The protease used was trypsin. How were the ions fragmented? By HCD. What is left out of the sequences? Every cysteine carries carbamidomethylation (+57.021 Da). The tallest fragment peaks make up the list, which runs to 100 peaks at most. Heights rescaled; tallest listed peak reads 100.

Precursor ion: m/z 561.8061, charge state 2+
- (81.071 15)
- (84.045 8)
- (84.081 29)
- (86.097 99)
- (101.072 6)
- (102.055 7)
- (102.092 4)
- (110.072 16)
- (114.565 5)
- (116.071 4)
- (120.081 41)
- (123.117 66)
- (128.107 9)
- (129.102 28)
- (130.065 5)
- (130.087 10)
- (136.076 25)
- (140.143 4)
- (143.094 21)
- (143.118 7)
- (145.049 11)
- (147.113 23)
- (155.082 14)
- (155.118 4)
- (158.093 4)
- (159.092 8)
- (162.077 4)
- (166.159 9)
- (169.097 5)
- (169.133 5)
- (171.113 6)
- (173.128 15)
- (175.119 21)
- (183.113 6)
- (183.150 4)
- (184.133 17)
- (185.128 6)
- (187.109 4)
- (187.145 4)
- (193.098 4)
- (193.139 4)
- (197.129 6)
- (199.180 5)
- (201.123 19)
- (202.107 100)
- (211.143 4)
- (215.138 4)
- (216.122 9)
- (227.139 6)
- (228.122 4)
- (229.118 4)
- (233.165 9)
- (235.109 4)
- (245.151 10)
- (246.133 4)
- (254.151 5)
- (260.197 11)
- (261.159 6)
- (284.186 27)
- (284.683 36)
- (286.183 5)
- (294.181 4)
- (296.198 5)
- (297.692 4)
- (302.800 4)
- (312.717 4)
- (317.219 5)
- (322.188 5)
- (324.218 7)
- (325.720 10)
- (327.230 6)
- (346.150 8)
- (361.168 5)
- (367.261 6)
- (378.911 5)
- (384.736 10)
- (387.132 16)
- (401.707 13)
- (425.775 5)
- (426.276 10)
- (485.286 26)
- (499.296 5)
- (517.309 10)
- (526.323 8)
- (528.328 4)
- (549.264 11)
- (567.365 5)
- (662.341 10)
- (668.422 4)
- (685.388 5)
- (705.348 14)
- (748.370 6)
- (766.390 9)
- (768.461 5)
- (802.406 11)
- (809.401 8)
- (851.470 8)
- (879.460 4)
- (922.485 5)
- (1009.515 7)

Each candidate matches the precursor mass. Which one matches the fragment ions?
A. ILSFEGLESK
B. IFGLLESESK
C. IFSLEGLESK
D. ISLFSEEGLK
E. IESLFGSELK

The answer is D. Matched fragment ions of the b and y series: 4 for A, 3 for B, 4 for C, 8 for D and 3 for E.

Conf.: confident, 99%
Identified fragments: imm(L/I) = 86.097, imm(F) = 120.081, imm(K-NH3) = 84.081, y1-H2O = 129.102, y1 = 147.113, b2 = 201.123, a2 = 173.128, y2 = 260.197, y1-NH3 = 130.087, y6 = 662.341, imm(E-H2O) = 84.045, y7 = 809.401, y9 = 1009.515, imm(E) = 102.055, b2-H2O = 183.113, b3-H2O = 296.198, y8 = 922.485, y3 = 317.219